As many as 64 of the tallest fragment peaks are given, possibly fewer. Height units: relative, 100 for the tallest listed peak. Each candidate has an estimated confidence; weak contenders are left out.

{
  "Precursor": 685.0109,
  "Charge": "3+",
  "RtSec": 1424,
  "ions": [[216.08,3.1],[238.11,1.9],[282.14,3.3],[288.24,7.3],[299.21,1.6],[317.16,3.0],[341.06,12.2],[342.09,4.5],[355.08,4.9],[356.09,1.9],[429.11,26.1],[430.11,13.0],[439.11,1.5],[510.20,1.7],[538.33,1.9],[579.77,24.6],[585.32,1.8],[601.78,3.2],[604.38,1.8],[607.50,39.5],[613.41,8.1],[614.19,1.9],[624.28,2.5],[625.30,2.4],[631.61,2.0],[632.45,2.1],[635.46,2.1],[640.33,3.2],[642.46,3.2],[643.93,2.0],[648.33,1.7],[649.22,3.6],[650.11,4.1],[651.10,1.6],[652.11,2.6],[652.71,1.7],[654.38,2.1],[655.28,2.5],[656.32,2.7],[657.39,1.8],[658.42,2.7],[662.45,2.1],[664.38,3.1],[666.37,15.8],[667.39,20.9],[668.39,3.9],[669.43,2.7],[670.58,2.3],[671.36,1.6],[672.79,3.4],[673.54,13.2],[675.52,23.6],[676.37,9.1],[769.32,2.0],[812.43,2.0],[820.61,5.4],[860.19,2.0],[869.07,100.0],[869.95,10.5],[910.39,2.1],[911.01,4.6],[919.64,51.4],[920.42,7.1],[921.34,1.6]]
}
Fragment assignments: {"317.16": "b3", "579.77": "y17+++", "607.50": "y18-H2O+++ or b18+++", "613.41": "y18+++", "664.38": "y13++", "820.61": "y16++", "869.07": "y17++", "919.64": "y18++"}
Suggested sequence: SQTPPSQSPKPAQDSVPSSK
Est. probability: 90%
Mods: none; Formula: C86H141N25O33; Monoisotopic mass: 2052.0124 Da; Precursor mass error: -0.7 ppm; Explained intensity: 46%; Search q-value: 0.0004; Stretches of unproven order: S1-Q2, P5-Q7, S8-K20

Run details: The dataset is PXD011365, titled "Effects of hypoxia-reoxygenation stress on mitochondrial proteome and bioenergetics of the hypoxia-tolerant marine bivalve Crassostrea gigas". Organism of origin: Magallana gigas. Sample conditions: material: gill mitochondria; extract: phosphoprotein-enriched mitochondrial proteins. The digestion used trypsin. Fragmentation mode: CID. Fragment tolerance: 0.5 m/z.